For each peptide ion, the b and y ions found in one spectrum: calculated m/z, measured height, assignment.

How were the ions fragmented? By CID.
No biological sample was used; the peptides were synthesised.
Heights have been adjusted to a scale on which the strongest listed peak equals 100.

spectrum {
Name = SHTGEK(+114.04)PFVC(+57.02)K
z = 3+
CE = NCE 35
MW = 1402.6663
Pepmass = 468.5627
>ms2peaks
ion at 147.113, 2 [y1]
ion at 225.098, 11 [b2]
ion at 307.143, 8 [y2]
ion at 326.146, 68 [b3]
ion at 377.678, 82 [b6 2+]
ion at 383.167, 2 [b4]
ion at 406.212, 12 [y3]
ion at 426.204, 6 [b7 2+]
ion at 446.739, 18 [y6 2+]
ion at 499.738, 8 [b8 2+]
ion at 511.260, 4 [y7 2+]
ion at 512.210, 13 [b5]
ion at 539.771, 9 [y8 2+]
ion at 549.272, 8 [b9 2+]
ion at 553.280, 11 [y4]
ion at 590.295, 27 [y9 2+]
ion at 629.288, 13 [b10 2+]
ion at 650.333, 100 [y5]
ion at 754.348, 17 [b6]
}

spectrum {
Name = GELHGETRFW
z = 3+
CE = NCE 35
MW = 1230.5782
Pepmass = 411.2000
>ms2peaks
ion at 187.071, 10 [b2]
ion at 205.097, 2 [y1]
ion at 440.717, 1 [b8 2+]
ion at 466.722, 3 [y7 2+]
ion at 508.267, 2 [y3]
ion at 514.251, 17 [b9 2+]
ion at 523.264, 100 [y8 2+]
ion at 609.314, 2 [y4]
ion at 795.378, 1 [y6]
}

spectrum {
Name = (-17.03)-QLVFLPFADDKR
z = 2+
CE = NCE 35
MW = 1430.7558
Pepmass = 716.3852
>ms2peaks
ion at 303.214, 11 [y2]
ion at 324.192, 16 [b3]
ion at 418.241, 2 [y3]
ion at 424.717, 7 [y7 2+]
ion at 471.260, 30 [b4]
ion at 481.259, 5 [y8 2+]
ion at 533.268, 2 [y4]
ion at 554.793, 6 [y9 2+]
ion at 584.344, 7 [b5]
ion at 604.305, 6 [y5]
ion at 751.373, 3 [y6]
ion at 848.426, 100 [y7]
ion at 961.510, 8 [y8]
ion at 1108.579, 2 [y9]
}

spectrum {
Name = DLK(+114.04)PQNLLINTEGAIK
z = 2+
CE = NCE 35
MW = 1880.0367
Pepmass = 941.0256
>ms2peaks
ion at 388.255, 3 [y4]
ion at 423.240, 2 [y8 2+]
ion at 471.256, 47 [b3]
ion at 479.782, 4 [y9 2+]
ion at 517.298, 2 [y5]
ion at 518.793, 1 [b8 2+]
ion at 536.324, 2 [y10 2+]
ion at 568.309, 20 [b4]
ion at 593.346, 1 [y11 2+]
ion at 618.346, 4 [y6]
ion at 632.356, 2 [b10 2+]
ion at 657.375, 2 [y12 2+]
ion at 696.367, 6 [b5]
ion at 705.901, 5 [y13 2+]
ion at 732.389, 12 [y7]
ion at 747.402, 2 [b12 2+]
ion at 775.912, 7 [b13 2+]
ion at 810.410, 4 [b6]
ion at 811.431, 3 [b14 2+]
ion at 826.970, 47 [y14 2+]
ion at 845.473, 12 [y8]
ion at 867.973, 5 [b15 2+]
ion at 883.512, 24 [y15 2+]
ion at 923.495, 40 [b7]
ion at 958.557, 10 [y9]
ion at 1036.579, 6 [b8]
ion at 1071.641, 4 [y10]
ion at 1149.663, 10 [b9]
ion at 1185.684, 4 [y11]
ion at 1263.706, 2 [b10]
ion at 1313.742, 2 [y12]
ion at 1364.753, 1 [b11]
ion at 1410.795, 100 [y13]
ion at 1493.796, 2 [b12]
ion at 1550.817, 1 [b13]
ion at 1621.854, 2 [b14]
ion at 1734.938, 1 [b15]
}

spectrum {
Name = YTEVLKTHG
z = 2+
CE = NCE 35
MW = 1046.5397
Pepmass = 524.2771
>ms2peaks
ion at 213.098, 6 [y2]
ion at 221.624, 2 [y4 2+]
ion at 265.118, 28 [b2]
ion at 278.166, 1 [y5 2+]
ion at 314.146, 19 [y3]
ion at 327.700, 5 [y6 2+]
ion at 367.708, 4 [b6 2+]
ion at 392.222, 47 [y7 2+]
ion at 394.161, 25 [b3]
ion at 418.232, 2 [b7 2+]
ion at 442.241, 74 [y4]
ion at 486.761, 69 [b8 2+]
ion at 493.229, 60 [b4]
ion at 555.325, 81 [y5]
ion at 606.313, 15 [b5]
ion at 654.393, 60 [y6]
ion at 734.408, 2 [b6]
ion at 783.436, 100 [y7]
ion at 835.456, 15 [b7]
ion at 884.484, 9 [y8]
}

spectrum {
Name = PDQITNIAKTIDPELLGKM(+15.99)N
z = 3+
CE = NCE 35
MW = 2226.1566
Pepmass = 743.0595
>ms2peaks
ion at 213.087, 1 [b2]
ion at 280.096, 3 [y2]
ion at 341.146, 11 [b3]
ion at 408.191, 4 [y3]
ion at 454.230, 7 [b4]
ion at 459.242, 21 [y8 2+]
ion at 465.213, 20 [y4]
ion at 516.755, 4 [y9 2+]
ion at 541.796, 11 [b10 2+]
ion at 555.277, 4 [b5]
ion at 578.297, 13 [y5]
ion at 598.338, 6 [b11 2+]
ion at 623.821, 2 [y11 2+]
ion at 655.851, 100 [b12 2+]
ion at 669.320, 6 [b6]
ion at 687.869, 4 [y12 2+]
ion at 691.381, 13 [y6]
ion at 704.378, 2 [b13 2+]
ion at 723.387, 11 [y13 2+]
ion at 768.899, 6 [b14 2+]
ion at 779.929, 4 [y14 2+]
ion at 782.404, 12 [b7]
ion at 820.423, 5 [y7]
ion at 825.441, 20 [b15 2+]
ion at 836.951, 11 [y15 2+]
ion at 853.441, 15 [b8]
ion at 881.983, 26 [b16 2+]
ion at 887.474, 38 [y16 2+]
ion at 910.494, 10 [b17 2+]
ion at 917.476, 76 [y8]
ion at 944.016, 20 [y17 2+]
ion at 974.541, 16 [b18 2+]
ion at 981.536, 8 [b9]
ion at 1008.046, 24 [y18 2+]
ion at 1032.503, 25 [y9]
ion at 1048.059, 12 [b19 2+]
ion at 1065.559, 13 [y19 2+]
ion at 1082.584, 4 [b10]
ion at 1145.587, 2 [y10]
ion at 1195.668, 6 [b11]
ion at 1246.635, 3 [y11]
ion at 1310.695, 16 [b12]
}